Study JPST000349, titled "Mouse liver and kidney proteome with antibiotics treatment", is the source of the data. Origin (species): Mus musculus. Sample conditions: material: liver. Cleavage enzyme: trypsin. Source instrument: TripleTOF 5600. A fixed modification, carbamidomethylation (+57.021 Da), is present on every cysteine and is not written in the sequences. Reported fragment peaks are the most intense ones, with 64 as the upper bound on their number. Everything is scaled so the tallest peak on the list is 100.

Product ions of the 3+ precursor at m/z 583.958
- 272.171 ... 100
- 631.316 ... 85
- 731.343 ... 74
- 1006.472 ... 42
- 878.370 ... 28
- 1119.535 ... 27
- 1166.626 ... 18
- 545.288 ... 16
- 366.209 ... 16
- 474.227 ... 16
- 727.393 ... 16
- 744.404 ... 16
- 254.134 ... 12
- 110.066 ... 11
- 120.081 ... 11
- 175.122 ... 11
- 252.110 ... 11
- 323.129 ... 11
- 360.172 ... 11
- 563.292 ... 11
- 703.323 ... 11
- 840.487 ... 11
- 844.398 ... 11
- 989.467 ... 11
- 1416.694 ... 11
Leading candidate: TRSEAGEFQLPFDPR [0.90]
Modifications: none
Matched intensity: 64%
Bond coverage: 6 of 14
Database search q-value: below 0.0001
Protein match: Protein-glutamine gamma-glutamyltransferase K (Tgm1, Q9JLF6)
Location: 225-239
Assignments: 175.122 is y1, 272.171 is y2, 631.316 is y5, 744.404 is y6, 474.227 is b4, 731.343 is b7, 1006.472 is b9, 1119.535 is b10, 120.081 is immonium F